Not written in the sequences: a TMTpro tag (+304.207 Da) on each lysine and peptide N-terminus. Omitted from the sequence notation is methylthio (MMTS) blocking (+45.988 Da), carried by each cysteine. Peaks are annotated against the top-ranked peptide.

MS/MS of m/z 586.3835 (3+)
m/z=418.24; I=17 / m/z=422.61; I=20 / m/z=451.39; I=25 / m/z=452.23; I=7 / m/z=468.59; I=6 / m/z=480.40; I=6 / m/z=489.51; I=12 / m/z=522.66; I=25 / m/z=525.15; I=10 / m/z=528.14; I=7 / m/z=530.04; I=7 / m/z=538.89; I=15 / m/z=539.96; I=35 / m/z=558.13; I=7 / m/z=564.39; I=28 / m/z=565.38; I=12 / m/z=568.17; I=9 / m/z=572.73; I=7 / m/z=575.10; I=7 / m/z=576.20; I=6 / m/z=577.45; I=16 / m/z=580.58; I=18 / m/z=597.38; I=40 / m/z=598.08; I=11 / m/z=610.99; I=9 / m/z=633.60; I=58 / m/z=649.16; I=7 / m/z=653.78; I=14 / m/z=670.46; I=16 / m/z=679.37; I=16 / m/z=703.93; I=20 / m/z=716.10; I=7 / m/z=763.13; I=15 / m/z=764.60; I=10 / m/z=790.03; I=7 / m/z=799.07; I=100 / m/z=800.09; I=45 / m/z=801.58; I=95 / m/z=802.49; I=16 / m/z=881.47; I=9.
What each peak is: 418.24 is b_1 | 451.39 is y_1 | 452.23 is y_1 iso1 | 539.96 is b_4(2+) | 564.39 is y_2 | 565.38 is y_2 iso1 | 580.58 is precursor-H2O(3+) | 597.38 is b_5(2+) | 653.78 is b_6(2+) | 670.46 is y_6(2+) | 679.37 is y_3
Assignment: IIKDDIK [95%]
Formula: C62[13C]21H144N12[15N]6O21
Calculated mass: 1756.1280 Da
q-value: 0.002
Source protein: Nesprin-2 (SYNE2, Q8WXH0)
Protein positions: 2327-2333
Organism: Homo sapiens
Precursor neutral mass: 1756.129 Da

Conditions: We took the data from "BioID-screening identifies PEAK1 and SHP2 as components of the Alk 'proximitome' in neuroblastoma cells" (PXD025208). Sample source (organism): Homo sapiens. Sample conditions: strain: neuroblastoma cell line expressing inducible ALK-BirA*; material: cells; extract: streptavidin pull-down of biotinylated proteins. Digestion protease: trypsin. Setup: Orbitrap Fusion Lumos, CID. Fragment masses are of low resolution, good to about 0.5 m/z.